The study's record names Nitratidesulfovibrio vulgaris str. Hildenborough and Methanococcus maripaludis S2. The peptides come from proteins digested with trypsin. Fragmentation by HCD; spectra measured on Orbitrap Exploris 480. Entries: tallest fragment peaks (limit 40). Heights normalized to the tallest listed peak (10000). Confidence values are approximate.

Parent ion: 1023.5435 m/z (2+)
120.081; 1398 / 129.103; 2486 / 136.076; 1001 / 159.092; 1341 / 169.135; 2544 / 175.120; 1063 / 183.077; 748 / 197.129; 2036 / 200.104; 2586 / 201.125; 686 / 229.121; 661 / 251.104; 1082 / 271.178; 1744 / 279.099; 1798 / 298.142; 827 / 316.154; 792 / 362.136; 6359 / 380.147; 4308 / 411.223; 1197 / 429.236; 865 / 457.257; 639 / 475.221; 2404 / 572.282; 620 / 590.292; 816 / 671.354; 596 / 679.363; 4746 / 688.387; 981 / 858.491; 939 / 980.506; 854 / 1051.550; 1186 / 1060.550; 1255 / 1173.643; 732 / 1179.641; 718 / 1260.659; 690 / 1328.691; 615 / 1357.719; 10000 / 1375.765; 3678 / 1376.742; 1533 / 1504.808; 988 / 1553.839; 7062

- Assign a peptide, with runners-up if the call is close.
  1) DYTLPVPSLSDEAIAWLR - 0.99

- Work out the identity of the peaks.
  1357.719 y12 | 1553.839 y14 | 362.136 b3-H2O | 679.363 y12^2 | 380.147 b3 | 169.135 internal PV-CO | 475.221 b4-H2O | 197.129 internal PV | 279.099 b2 | 271.178 y2-NH3 | 159.092 imm W | 1060.550 y9 | 251.104 a2 | 175.120 y1 | 136.076 imm Y | 858.491 y7 | 298.142 internal LSD-H2O | 590.292 b5 | 316.154 internal LSD | 1173.643 y10 | 1260.659 y11 | 201.125 internal SL | 457.257 y3-NH3

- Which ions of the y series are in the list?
  y1, y7, y9, y10, y11, y12 and y14.

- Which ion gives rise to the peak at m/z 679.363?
  m/z 679.363 is due to y12^2, that is, the last 12 residues (PSLSDEAIAWLR), charge 2+.

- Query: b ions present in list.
  b2, b3 and b5.